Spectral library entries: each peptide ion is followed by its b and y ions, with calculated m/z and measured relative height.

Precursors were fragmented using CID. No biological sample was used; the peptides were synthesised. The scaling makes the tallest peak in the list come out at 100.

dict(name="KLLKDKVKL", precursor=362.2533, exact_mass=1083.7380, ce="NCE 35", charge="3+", peaks=[
    (244.18, 11, "y4^2"),
    (301.70, 11, "y5^2"),
    (413.28, 16, "b7^2"),
    (422.29, 37, "y7^2"),
    (477.33, 74, "b8^2"),
    (478.83, 100, "y8^2"),
    (487.36, 11, "y4")
])

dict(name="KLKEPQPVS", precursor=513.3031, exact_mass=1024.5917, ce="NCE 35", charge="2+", peaks=[
    (242.19, 4, "b2"),
    (302.17, 17, "y3"),
    (370.28, 5, "b3"),
    (411.25, 7, "b7^2"),
    (449.26, 6, "y8^2"),
    (460.78, 100, "b8^2"),
    (499.32, 13, "b4"),
    (527.28, 5, "y5"),
    (596.38, 3, "b5"),
    (656.33, 3, "y6"),
    (724.44, 31, "b6"),
    (784.42, 8, "y7"),
    (897.50, 14, "y8")
])

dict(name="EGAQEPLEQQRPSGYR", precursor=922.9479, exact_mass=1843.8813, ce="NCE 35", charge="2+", peaks=[
    (496.26, 7, "y8^2"),
    (579.29, 33, "y5"),
    (612.26, 5, "b6"),
    (665.85, 98, "y11^2"),
    (725.35, 2, "b7"),
    (730.37, 5, "y12^2"),
    (735.39, 5, "y6"),
    (794.40, 5, "y13^2"),
    (829.92, 12, "y14^2"),
    (835.89, 5, "b15^2"),
    (854.39, 7, "b8"),
    (858.43, 100, "y15^2"),
    (863.45, 2, "y7"),
    (991.51, 14, "y8"),
    (1266.61, 14, "b11"),
    (1330.69, 5, "y11"),
    (1670.78, 7, "b15")
])

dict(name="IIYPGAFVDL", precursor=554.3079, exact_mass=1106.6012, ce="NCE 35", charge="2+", peaks=[
    (227.18, 22, "b2"),
    (247.13, 28, "y2"),
    (346.20, 10, "y3"),
    (390.24, 52, "b3"),
    (487.29, 5, "b4"),
    (493.27, 69, "y4"),
    (544.31, 100, "b5"),
    (564.30, 3, "y5"),
    (615.35, 67, "b6"),
    (718.38, 78, "y7"),
    (762.42, 17, "b7"),
    (861.49, 45, "b8"),
    (881.44, 5, "y8"),
    (976.51, 36, "b9"),
    (994.52, 7, "y9")
])

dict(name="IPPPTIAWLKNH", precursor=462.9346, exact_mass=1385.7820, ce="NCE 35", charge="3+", peaks=[
    (211.14, 10, "b2"),
    (398.21, 1, "y3"),
    (441.25, 2, "y7^2"),
    (540.30, 3, "y9^2"),
    (588.83, 100, "y10^2"),
    (637.36, 19, "y11^2")
])